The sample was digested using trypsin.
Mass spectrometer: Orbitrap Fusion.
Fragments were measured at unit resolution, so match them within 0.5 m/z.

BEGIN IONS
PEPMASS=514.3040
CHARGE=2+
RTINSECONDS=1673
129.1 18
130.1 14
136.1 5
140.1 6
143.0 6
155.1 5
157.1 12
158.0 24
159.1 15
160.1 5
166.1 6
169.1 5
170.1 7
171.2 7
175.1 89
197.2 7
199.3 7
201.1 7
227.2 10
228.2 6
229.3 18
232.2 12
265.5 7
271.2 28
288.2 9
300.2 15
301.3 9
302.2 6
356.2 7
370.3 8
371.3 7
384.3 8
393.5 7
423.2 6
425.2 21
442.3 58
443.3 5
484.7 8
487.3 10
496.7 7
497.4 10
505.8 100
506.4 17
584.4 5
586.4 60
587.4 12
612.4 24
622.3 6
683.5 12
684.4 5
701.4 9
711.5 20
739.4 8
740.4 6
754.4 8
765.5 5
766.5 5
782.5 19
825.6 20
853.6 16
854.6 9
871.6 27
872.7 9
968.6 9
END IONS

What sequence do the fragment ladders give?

Precursor (2+) at m/z 514.3040: neutral mass 1026.593 Da.

y-ion series, C-terminus onward, starting at 19.018 (water plus a proton):
y1 175.1: +156.1 = R
y(n) 487.3: +312.2 = a mass that would fit R + R
y(n) 586.4: +99.1 = V
y(n) 701.4: +115.0 = D
y(n) 871.6: +170.2 = maybe A + V, or G + L/I; order not shown
The gap from the last y ion to the whole peptide (MH+) is 156.0, which corresponds to R

For the b series, read from the N-terminus and start from a proton (1.007):
b(n) 442.3: +441.3 = residues not identified by this step
b(n) 612.4: +170.1 = maybe A + V, or G + L/I; order not shown
b(n) 711.5: +99.1 = V
b(n) 782.5: +71.0 = A
b(n) 853.6: +71.1 = A
Remaining mass between the last b ion and MH+ - H2O: 156.0 = R

Given the precursor mass, the b ion at 612.4 and the y ion at 487.3 break bonds that are 71.1 apart: A

What the steps support is R{170.2}DVAVAAR; they leave the rest open.

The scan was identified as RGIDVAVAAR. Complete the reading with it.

GI weighs 170.106, for the gap of 170.2.
The whole peptide comes to 1026.593 Da, against 1026.593 measured.

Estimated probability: 0.99
Assignments:
  505.8 precursor-H2O²⁺
  175.1 y1
  586.4 y6
  442.3 b4
  271.2 b5²⁺
  871.6 y9
  612.4 b6
  158.0 y1-NH3
  425.2 b4-NH3
  711.5 b7
  782.5 b8
  129.1 a1
  229.3 y2-NH3
  853.6 b9
  300.2 y3-NH3
  587.4 y6 M+1
  683.5 a7 or y7-H2O
  157.1 y1-H2O
  487.3 y5
  872.7 y9 M+1
  701.4 y7
  854.6 b9 M+1
  197.2 b2-NH3
  765.5 b8-NH3
  443.3 b4 M+1
  584.4 a6